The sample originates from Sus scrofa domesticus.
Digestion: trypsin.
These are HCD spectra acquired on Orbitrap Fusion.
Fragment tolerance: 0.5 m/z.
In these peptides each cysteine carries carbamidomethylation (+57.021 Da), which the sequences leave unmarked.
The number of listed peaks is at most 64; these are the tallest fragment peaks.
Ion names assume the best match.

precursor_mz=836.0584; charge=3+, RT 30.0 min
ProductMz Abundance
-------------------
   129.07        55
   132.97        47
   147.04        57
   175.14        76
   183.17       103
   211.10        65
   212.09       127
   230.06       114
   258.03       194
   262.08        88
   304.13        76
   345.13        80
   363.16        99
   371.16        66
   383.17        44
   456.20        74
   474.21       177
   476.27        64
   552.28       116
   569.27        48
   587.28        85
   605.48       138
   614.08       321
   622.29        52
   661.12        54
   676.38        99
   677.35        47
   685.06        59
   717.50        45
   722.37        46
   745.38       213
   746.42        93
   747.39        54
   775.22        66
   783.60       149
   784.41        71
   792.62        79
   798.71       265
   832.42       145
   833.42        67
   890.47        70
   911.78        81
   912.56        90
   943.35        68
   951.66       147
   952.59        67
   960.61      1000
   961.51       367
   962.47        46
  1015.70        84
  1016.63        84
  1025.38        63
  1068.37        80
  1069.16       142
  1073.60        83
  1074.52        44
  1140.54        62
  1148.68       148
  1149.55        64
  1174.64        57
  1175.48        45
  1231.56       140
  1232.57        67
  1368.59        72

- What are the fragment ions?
  y1+ 175.14 | y2+ 304.13 | y7+ 745.38 | y8+ 832.42 | y10+ 1073.60 | y11+ 1174.64 | y12+ 1231.56 | y13+ 1368.59 | y13++ 685.06 | y17++ 911.78 | y21++ 1148.68 | b2+ 211.10 | b3+ 371.16 | b5+ 587.28 | b13++ 717.50 | y9-NH3+ 943.35 | y18-H2O++ 951.66 | b5-H2O+ 569.27 | a2+ 183.17 | y22+++ or y15++ 798.71 | y18++ or y9+ 960.61 | y7+ isotope 746.42 | y8+ isotope 833.42 | y10+ isotope 1074.52 | y11+ isotope 1175.48 | y12+ isotope 1232.57

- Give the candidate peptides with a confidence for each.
  IPCSEPPEIDHGTIQSPGSAEER
Probability correct: 99%

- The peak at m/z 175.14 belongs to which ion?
  The peak at m/z 175.14 belongs to y1+, i.e. the last residue (R), charge 1+.

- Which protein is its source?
  Complement factor H (CFH, A0A8D0X6H7), residues 867 to 889; number of other genes with the same peptide: 20.

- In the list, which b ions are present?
  b2, b3, b5 and b13.

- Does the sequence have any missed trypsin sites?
  No missed cleavages.